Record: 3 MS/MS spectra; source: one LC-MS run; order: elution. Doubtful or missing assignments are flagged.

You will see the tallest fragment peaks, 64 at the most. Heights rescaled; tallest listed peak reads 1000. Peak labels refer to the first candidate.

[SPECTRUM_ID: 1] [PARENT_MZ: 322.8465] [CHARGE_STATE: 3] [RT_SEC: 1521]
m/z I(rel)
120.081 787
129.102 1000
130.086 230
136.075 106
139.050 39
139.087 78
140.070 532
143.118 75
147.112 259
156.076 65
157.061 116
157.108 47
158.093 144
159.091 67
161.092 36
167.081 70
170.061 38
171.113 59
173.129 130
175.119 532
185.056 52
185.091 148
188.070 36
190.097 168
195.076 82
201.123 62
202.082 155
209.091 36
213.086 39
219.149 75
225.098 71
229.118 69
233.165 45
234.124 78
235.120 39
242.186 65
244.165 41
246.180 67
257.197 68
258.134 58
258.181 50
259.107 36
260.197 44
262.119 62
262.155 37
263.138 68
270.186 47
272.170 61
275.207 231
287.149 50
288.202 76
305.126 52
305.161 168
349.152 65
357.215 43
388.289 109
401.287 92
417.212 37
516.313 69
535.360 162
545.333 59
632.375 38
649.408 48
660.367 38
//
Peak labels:
y1 147.112
y2 275.207
y3 388.289
y4 535.360
y5 649.408
y1-H2O 129.102
y1-NH3 130.086
y2-H2O 257.197
y2-NH3 258.181
y5-NH3 632.375
b2-H2O 213.086
internal-SNF 349.152
imm(F) 120.081
Best candidate: ETSNFIKK
Probability correct: 95%
Not ruled out: nothing close
Mods: none; Matched intensity: 41%; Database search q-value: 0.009; Measured neutral mass: 965.518 Da

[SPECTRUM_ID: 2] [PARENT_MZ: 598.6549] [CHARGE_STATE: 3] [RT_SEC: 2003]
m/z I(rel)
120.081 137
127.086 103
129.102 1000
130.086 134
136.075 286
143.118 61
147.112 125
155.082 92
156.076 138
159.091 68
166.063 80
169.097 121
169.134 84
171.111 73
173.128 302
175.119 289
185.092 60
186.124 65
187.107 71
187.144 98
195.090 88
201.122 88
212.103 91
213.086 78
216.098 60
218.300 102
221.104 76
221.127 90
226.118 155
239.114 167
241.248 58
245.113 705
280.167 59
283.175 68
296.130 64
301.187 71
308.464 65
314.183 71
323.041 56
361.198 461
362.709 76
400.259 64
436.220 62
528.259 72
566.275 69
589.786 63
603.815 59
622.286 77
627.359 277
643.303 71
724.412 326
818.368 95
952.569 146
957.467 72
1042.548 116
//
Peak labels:
y1 175.119
y5 627.359
y5^2 314.183
y6 724.412
y6^2 362.709
b5 643.303
b8 957.467
Best candidate: ERVEEKEGIPPVQQR
Probability correct: 85%
Not ruled out: anything else (15%)
Mods: none; Matched intensity: 15%; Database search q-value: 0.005; Measured neutral mass: 1792.943 Da

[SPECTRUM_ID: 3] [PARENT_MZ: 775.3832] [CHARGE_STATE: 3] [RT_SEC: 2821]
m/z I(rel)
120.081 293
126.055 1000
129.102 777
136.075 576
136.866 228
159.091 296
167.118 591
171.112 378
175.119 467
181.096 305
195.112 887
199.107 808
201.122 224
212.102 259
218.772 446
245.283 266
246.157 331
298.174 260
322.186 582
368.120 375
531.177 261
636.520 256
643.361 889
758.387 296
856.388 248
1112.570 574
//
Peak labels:
y1 175.119
y2 246.157
y6 643.361
y6^2 322.186
y7 758.387
b2 199.107
b3 298.174
y8-NH3 856.388
b2-H2O 181.096
a2 171.112
internal-PP-CO 167.118
internal-PP 195.112
imm(F) 120.081
Best candidate: TPVPPPPPPPPFDDDDGPSRAR
Probability correct: 75%
Not ruled out: anything else (25%)
Measured neutral mass: 2323.128 Da

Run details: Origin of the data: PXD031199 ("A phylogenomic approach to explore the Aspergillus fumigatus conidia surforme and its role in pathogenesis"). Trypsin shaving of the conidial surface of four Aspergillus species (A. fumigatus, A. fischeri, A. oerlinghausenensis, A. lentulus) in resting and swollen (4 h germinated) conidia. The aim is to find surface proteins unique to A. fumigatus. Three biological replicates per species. Recorded for this sample: material: conidial surface peptides (trypsin shaving); medium: potato dextrose agar. Digestion of the proteins employed trypsin. Measurements were performed with Q Exactive HF as the instrument.